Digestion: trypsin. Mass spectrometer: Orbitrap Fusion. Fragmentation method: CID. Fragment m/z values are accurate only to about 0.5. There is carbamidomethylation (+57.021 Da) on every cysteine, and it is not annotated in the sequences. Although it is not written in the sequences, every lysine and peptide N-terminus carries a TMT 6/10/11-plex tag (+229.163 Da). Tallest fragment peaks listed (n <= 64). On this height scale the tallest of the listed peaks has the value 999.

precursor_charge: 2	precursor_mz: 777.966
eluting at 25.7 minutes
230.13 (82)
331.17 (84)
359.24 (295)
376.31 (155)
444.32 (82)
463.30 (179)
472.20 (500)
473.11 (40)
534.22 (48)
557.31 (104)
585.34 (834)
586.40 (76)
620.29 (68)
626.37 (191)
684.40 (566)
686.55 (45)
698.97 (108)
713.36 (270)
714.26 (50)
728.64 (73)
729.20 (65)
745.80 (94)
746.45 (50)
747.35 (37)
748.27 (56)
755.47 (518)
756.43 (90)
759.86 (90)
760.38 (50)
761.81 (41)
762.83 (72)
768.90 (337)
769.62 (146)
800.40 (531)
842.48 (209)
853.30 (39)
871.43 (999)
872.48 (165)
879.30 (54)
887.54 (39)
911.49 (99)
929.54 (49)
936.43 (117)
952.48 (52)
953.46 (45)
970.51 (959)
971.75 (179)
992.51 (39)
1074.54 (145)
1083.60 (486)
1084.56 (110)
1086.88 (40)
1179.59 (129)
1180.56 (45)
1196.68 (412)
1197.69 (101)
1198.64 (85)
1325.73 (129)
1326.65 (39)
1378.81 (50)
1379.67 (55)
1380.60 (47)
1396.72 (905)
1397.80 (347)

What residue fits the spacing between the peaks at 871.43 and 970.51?
The interval measures 99.08 and matches valine (V), residue mass 99.07.

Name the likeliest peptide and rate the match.
ELIVASSYSK (0.99)

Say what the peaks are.
mz,ion
376.31,y1
463.30,y2
626.37,y3
713.36,y4
800.40,y5
871.43,y6
970.51,y7
1083.60,y8
1196.68,y9
472.20,b2
585.34,b3
684.40,b4
755.47,b5
842.48,b6
929.54,b7
1179.59,b9
952.48,y7-H2O
911.49,b7-H2O
1074.54,b8-H2O
331.17,a1
444.32,a2
557.31,a3
359.24,b1 or y1-NH3
768.90,prec-H2O 2+
473.11,b2 isotope
586.40,b3 isotope
714.26,y4 isotope
756.43,b5 isotope
872.48,y6 isotope
1084.56,y8 isotope
1180.56,b9 isotope
1197.69,y9 isotope

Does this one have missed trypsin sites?
Count: 0.

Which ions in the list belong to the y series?
y1, y2, y3, y4, y5, y6, y7, y8 and y9.